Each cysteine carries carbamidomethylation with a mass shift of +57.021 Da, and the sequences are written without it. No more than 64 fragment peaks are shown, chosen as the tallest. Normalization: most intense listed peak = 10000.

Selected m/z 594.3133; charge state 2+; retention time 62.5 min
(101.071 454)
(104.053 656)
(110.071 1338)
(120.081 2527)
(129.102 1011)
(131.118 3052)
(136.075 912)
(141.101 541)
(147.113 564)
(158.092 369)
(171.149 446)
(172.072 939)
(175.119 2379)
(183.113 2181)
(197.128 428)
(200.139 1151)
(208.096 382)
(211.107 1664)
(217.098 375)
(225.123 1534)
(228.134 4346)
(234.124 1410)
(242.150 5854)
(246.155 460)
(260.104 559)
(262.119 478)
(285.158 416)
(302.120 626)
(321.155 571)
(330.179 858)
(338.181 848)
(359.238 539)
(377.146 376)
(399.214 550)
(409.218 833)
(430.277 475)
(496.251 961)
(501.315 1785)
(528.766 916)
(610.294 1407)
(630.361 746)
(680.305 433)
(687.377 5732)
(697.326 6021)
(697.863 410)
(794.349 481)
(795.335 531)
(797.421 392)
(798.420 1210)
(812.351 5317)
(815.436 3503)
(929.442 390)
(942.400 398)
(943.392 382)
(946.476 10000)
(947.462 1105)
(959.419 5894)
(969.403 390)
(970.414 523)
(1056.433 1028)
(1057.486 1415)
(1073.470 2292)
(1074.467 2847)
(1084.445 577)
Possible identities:
  LQMQGEAALAR (tentative)
  LQMQGEAAIAR (tentative)
Leucine and isoleucine cannot be told apart here.
Assigned peaks (first sequence):
(101.071 454) immonium Q
(104.053 656) immonium M
(110.071 1338) none
(120.081 2527) none
(129.102 1011) none
(131.118 3052) none
(136.075 912) none
(141.101 541) none
(147.113 564) none
(158.092 369) y(1)-NH3
(171.149 446) none
(172.072 939) none
(175.119 2379) y(1)
(183.113 2181) none
(197.128 428) none
(200.139 1151) none
(208.096 382) none
(211.107 1664) none
(217.098 375) none
(225.123 1534) b(2)-NH3
(228.134 4346) none
(234.124 1410) none
(242.150 5854) b(2)
(246.155 460) y(2)
(260.104 559) int(QM)
(262.119 478) none
(285.158 416) none
(302.120 626) none
(321.155 571) none
(330.179 858) none
(338.181 848) none
(359.238 539) y(3)
(377.146 376) none
(399.214 550) y(8)-H2O 2+
(409.218 833) none
(430.277 475) y(4)
(496.251 961) none
(501.315 1785) y(5)
(528.766 916) y(10)-H2O 2+
(610.294 1407) none
(630.361 746) y(6)
(680.305 433) none
(687.377 5732) y(7)
(697.326 6021) none
(697.863 410) none
(794.349 481) none
(795.335 531) none
(797.421 392) y(8)-H2O
(798.420 1210) none
(812.351 5317) none
(815.436 3503) y(8)
(929.442 390) y(9)-NH3
(942.400 398) none
(943.392 382) none
(946.476 10000) y(9)
(947.462 1105) none
(959.419 5894) none
(969.403 390) none
(970.414 523) none
(1056.433 1028) none
(1057.486 1415) none
(1073.470 2292) none
(1074.467 2847) none
(1084.445 577) none
Probably co-isolated: INFDSNSAYR (2+, m/z 593.78): 228.134 is b(2), 338.181 is y(2), 409.218 is y(3), 496.251 is y(4), 610.294 is y(5), 697.326 is y(6), 812.351 is y(7), 959.419 is y(8), 1073.470 is y(9)

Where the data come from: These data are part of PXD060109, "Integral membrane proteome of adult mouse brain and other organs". The sample was obtained from Mus musculus. Sample conditions: genotype: wild type; material: forebrain; extract: integral membrane fraction (carbonate-extracted); time: adult. The sample was digested using trypsin.